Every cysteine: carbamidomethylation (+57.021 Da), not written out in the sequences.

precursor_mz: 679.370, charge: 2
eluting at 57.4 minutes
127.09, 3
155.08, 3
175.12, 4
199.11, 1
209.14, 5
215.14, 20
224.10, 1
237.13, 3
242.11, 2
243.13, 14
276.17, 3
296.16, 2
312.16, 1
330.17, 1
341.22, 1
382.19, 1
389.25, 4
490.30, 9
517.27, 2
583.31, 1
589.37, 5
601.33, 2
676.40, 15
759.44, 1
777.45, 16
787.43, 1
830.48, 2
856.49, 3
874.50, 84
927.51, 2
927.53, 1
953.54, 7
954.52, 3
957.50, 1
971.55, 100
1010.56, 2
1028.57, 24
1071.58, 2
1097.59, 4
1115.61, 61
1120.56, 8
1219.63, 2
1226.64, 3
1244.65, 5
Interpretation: LESGPPTSVTITR (99%)
Elemental formula: C58H100N16O21; Calculated monoisotopic mass: 1356.7249 Da; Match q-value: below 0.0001; Order taken from the database: none
Explained peaks:
- 175.12: y1 +R
- 276.17: y2 +T
- 389.25: y3 +I
- 490.30: y4 +T
- 589.37: y5 +V
- 676.40: y6 +S
- 777.45: y7 +T
- 874.50: y8 +P
- 971.55: y9 +P
- 1028.57: y10 +G
- 1115.61: y11 +S
- 1244.65: y12 +E
- 243.13: b2 +LE
- 330.17: b3 +S
- 759.44: y7-18
- 856.49: y8-18
- 953.54: y9-18
- 954.52: y9-17
- 1010.56: y10-18
- 1097.59: y11-18
- 1226.64: y12-18
- 312.16: b3-18
- 215.14: a2
- 127.09: int(GP-28)
- 155.08: int(GP)
- 199.11: int(PT)
- 224.10: int(SGP-18)
- 242.11: int(SGP)
- 296.16: int(PPT)
- 583.31: int(PPTSVT)

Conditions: Spermatostyles microdissected from seminal vesicles, sperm removed, solubilised in Laemmli buffer, separated by SDS-PAGE into 4 slices, in-gel trypsin digestion; nanoLC C18 90 min gradient on Orbitrap Fusion Lumos, data-dependent top-20 CID MS/MS. Experimental condition: organism: Cuerna striata; material: spermatostyles (pooled from several males); extract: SDS-PAGE gel slice, in-gel tryptic digest; fraction: gel slice 3. Digestion was done with trypsin. Instrument | Orbitrap Fusion Lumos.